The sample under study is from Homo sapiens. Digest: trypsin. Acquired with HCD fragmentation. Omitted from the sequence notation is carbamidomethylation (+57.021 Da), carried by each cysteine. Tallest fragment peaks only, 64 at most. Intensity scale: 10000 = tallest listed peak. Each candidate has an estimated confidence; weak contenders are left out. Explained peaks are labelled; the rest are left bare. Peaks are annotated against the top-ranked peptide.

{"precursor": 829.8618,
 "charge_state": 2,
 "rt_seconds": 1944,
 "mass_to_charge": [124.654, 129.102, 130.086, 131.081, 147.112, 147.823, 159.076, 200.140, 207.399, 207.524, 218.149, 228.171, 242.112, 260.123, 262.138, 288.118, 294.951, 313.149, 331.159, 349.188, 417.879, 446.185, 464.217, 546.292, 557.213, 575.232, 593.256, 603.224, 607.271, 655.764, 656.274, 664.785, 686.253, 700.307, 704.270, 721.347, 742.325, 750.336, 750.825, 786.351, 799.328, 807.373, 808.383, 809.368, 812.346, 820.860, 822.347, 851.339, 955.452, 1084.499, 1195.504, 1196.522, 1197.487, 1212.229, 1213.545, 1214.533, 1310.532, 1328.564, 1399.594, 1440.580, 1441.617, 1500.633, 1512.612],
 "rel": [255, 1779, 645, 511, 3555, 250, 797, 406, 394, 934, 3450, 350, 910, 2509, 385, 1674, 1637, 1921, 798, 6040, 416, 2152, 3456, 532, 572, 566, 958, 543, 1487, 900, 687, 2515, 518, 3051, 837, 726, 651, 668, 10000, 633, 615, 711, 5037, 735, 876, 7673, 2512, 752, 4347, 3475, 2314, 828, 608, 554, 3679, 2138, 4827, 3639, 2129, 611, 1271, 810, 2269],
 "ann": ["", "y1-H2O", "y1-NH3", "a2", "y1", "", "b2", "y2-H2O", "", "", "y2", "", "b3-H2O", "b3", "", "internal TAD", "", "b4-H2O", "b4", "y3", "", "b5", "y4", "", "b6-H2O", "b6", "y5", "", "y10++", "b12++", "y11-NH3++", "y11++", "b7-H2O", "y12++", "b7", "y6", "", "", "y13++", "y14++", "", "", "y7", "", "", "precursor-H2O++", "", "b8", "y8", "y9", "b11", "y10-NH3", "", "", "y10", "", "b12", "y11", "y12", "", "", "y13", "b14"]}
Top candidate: SATADQ(deam)EFSKEDMAK (prob. 99%)
PTMs: deamidation on Q6; Chemical formula: C68H107N17O29S; Error: -3.1 ppm; Share of listed intensity explained: 84%; Cleavages seen: 14 of 14; Neutral mass: 1657.709 Da